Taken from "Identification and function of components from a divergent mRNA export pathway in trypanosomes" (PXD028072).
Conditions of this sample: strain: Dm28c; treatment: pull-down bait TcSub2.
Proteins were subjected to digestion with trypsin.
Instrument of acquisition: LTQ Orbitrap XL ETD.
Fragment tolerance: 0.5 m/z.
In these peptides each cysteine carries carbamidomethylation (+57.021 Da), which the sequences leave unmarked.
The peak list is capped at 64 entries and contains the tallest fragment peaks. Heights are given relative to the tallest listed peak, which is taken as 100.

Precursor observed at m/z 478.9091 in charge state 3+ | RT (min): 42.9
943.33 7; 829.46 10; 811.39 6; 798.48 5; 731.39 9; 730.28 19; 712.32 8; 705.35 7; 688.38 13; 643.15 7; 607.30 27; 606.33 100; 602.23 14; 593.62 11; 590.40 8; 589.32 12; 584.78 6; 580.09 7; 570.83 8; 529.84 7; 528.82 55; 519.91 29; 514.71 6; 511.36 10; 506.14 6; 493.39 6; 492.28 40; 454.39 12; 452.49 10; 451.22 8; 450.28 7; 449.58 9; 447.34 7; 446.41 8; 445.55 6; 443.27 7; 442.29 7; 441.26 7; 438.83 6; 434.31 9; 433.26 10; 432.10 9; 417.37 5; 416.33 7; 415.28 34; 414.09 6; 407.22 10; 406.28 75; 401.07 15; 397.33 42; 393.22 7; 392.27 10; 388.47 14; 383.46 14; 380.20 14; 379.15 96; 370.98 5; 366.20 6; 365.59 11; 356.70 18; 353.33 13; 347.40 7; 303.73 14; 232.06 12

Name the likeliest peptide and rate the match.
FHEQTSVNLFGR
How sure: 99%

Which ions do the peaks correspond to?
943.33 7 b8; 829.46 10 b7; 811.39 6 b7-H2O; 798.48 5 none; 731.39 9 b6+i; 730.28 19 b6; 712.32 8 b6-H2O; 705.35 7 y6; 688.38 13 y6-NH3; 643.15 7 b5; 607.30 27 y5+i; 606.33 100 y5; 602.23 14 b10(2+); 593.62 11 none; 590.40 8 none; 589.32 12 y5-NH3; 584.78 6 none; 580.09 7 none; 570.83 8 none; 529.84 7 none; 528.82 55 b9(2+); 519.91 29 b9-H2O(2+); 514.71 6 none; 511.36 10 y9(2+); 506.14 6 none; 493.39 6 y4+i; 492.28 40 y4; 454.39 12 none; 452.49 10 none; 451.22 8 none; 450.28 7 none; 449.58 9 none; 447.34 7 none; 446.41 8 none; 445.55 6 none; 443.27 7 none; 442.29 7 none; 441.26 7 none; 438.83 6 none; 434.31 9 none; 433.26 10 none; 432.10 9 none; 417.37 5 none; 416.33 7 none; 415.28 34 b7(2+); 414.09 6 b3; 407.22 10 none; 406.28 75 b7-H2O(2+); 401.07 15 none; 397.33 42 none; 393.22 7 none; 392.27 10 none; 388.47 14 none; 383.46 14 none; 380.20 14 y3+i; 379.15 96 y3; 370.98 5 none; 366.20 6 none; 365.59 11 b6(2+); 356.70 18 b6-H2O(2+); 353.33 13 y6(2+); 347.40 7 none; 303.73 14 y5(2+); 232.06 12 y2

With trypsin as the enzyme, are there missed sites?
No, none.